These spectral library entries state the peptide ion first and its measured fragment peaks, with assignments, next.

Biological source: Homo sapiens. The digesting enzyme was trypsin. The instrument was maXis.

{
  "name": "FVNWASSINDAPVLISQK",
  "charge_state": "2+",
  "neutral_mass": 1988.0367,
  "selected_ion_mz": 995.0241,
  "masses": [316.19,350.14,361.18,362.20,404.21,415.23,442.27,475.29,510.24,519.28,546.27,553.30,556.33,588.37,590.32,603.28,616.28,618.30,626.27,634.32,710.98,730.39,757.34,774.36,784.49,815.33,817.44,855.53,888.45,894.95,912.41,928.42,929.95,970.46,986.47,998.49,1016.47,1062.54,1064.52,1084.60,1086.58,1102.50,1112.82,1133.53,1175.60,1188.53,1284.71,1289.68,1291.68,1346.68,1348.63,1371.75,1401.69,1416.64,1435.68,1442.79,1676.83,1697.86,1773.89,1948.96,1953.92,1971.93,1988.03,1989.98],
  "heights": [0.020,0.025,0.031,0.141,0.019,0.054,0.028,0.055,0.021,0.039,0.110,0.029,0.029,0.055,0.022,0.032,0.052,0.090,0.048,0.027,0.021,0.048,0.042,0.026,0.072,0.021,0.066,0.021,0.056,0.033,0.055,0.032,0.021,0.022,0.053,0.066,0.023,0.189,0.069,0.110,0.035,0.022,0.021,0.030,0.096,0.037,0.044,0.029,0.032,0.168,0.020,0.153,0.031,0.029,0.031,0.114,0.031,0.027,0.037,0.184,0.073,0.146,0.201,1.000],
  "ion": ["","","b3","y3","","","","y4","","","","","","y5","","","","b5","","","","","","b7-H2O","y7","","","y8","","","","","","","","","","","","y10","","","","","","b11-NH3","y12","","","","","y13","b13","","","y14","","b16-NH3","","","","","",""]
}
Estimated confidence: almost certain

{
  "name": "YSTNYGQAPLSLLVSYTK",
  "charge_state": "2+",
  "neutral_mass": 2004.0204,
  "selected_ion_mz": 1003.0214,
  "masses": [351.19,423.17,448.18,466.19,499.26,555.29,597.33,601.26,603.28,611.24,612.25,627.29,629.26,630.35,639.64,669.23,705.28,710.41,717.36,733.32,797.32,820.43,823.49,877.96,880.46,886.39,904.46,913.46,935.96,972.47,977.89,984.51,986.91,987.07,994.50,1005.46,1008.13,1012.47,1024.61,1040.50,1113.29,1120.66,1121.67,1123.89,1191.70,1199.61,1220.69,1240.63,1277.68,1296.62,1317.71,1341.66,1376.79,1378.78,1382.55,1388.67,1491.75,1500.79,1507.78,1635.79,2004.02,2005.95,2007.05,2011.07],
  "heights": [0.042,0.031,0.030,0.039,0.029,0.029,0.100,0.035,0.028,0.061,0.100,0.036,0.106,0.080,0.034,0.052,0.029,0.041,0.040,0.030,0.045,0.056,0.030,0.102,0.031,0.032,0.042,0.038,0.034,0.034,0.079,0.030,0.042,0.093,0.101,0.128,0.028,0.050,0.029,0.055,0.049,0.136,0.139,0.039,0.114,0.039,0.034,0.039,0.046,0.046,0.028,0.034,0.091,0.089,0.034,0.038,0.030,0.047,0.065,0.041,0.578,1.000,0.317,0.224],
  "ion": ["","","b4-H2O","b4","","","y5","a5","","b5-H2O","","","b5","","","","","y6","","","b7-NH3","","y7","y16++","","","","","","","","","","","precursor-NH3++","","","","","","","y10","y10 iso1","","y11","","","","","","","","y13","","","","","","b14","","","","",""]
}
Estimated confidence: almost certain